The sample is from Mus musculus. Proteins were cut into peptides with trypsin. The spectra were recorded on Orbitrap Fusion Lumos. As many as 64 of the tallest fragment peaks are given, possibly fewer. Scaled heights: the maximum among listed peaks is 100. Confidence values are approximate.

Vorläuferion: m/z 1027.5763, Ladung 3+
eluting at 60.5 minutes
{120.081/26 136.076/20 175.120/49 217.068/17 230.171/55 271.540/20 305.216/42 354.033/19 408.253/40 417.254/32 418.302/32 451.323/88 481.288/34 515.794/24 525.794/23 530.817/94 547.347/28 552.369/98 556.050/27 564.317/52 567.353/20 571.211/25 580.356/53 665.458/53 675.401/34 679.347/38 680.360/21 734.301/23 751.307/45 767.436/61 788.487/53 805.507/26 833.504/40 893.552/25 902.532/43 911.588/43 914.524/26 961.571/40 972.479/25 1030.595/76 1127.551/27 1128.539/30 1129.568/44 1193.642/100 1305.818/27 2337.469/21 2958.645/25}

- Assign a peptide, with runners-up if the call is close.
  [+304.2071]-LEQLNQYPDFNNYLIFVLTK[+304.2071] (confidence 99%)

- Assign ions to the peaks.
  451.323,y1+
552.369,y2+
665.458,y3+
911.588,y5+
418.302,b1+
547.347,b2+
675.401,b3+
788.487,b4+
902.532,b5+
1030.595,b6+
1193.642,b7+
751.307,int. PDFNNY
120.081,F immonium
136.076,Y immonium
305.216,whole tag

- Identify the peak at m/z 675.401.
  m/z 675.401 = b3+; the first 3 residues (LEQ), charge 1+.

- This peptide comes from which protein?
  Transportin-1 (Tnpo1, Q8BFY9), residues 45 to 64.

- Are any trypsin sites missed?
  None present.